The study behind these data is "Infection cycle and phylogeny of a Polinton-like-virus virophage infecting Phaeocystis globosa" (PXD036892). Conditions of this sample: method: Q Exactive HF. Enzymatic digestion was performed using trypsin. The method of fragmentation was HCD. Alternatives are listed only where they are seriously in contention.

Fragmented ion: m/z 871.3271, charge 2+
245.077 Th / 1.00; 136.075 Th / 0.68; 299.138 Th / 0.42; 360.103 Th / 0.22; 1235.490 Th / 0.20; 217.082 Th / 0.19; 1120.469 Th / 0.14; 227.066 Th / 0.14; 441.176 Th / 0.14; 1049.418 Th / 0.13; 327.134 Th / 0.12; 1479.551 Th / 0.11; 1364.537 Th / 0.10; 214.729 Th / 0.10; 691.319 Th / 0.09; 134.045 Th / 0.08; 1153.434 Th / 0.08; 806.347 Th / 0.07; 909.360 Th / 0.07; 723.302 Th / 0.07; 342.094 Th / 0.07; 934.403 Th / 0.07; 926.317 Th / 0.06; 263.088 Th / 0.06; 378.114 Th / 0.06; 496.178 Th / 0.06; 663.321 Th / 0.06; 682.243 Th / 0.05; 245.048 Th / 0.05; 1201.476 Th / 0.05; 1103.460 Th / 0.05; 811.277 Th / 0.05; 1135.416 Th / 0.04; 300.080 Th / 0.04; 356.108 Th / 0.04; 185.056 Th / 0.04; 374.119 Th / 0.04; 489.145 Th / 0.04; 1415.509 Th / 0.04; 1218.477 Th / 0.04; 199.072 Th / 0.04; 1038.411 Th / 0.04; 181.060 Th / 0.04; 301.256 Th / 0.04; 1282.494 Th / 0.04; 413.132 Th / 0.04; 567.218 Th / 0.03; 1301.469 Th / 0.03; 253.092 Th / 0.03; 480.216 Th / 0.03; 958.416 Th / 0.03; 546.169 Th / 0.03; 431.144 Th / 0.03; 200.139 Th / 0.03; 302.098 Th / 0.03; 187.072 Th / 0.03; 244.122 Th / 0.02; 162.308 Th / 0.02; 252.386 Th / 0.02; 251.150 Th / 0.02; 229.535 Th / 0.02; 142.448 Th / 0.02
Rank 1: YYNIHDQDADEDED
Certainty: 99%
Formula: C72H96N18O33
Precursor mass error: +0.5 ppm
Matched intensity: 69%
Cleavages seen: 10 of 13
Protein: Large ribosomal subunit protein eL22 (PANT1444_LOCUS1430, A0A7S0E0Z6)
Ion assignments:
- 134.05: y(1)
- 263.09: y(2)
- 378.11: y(3)
- 1301.47: y(11)
- 1415.51: y(12)
- 327.13: b(2)
- 441.18: b(3)
- 691.32: b(5)
- 806.35: b(6)
- 934.40: b(7)
- 1120.47: b(9)
- 1235.49: b(10)
- 1364.54: b(11)
- 1479.55: b(12)
- 245.08: y(2)-H2O
- 360.10: y(3)-H2O
- 489.15: y(4)-H2O
- 1218.48: b(10)-NH3
- 299.14: a(2)
- 663.32: a(5)
- 187.07: DA internal
- 251.15: IH internal
- 253.09: HD internal
- 302.10: DAD internal
- 356.11: EDE-H2O internal
- 374.12: EDE internal
- 431.14: DADE internal
- 496.18: HDQD internal
- 136.08: Y immonium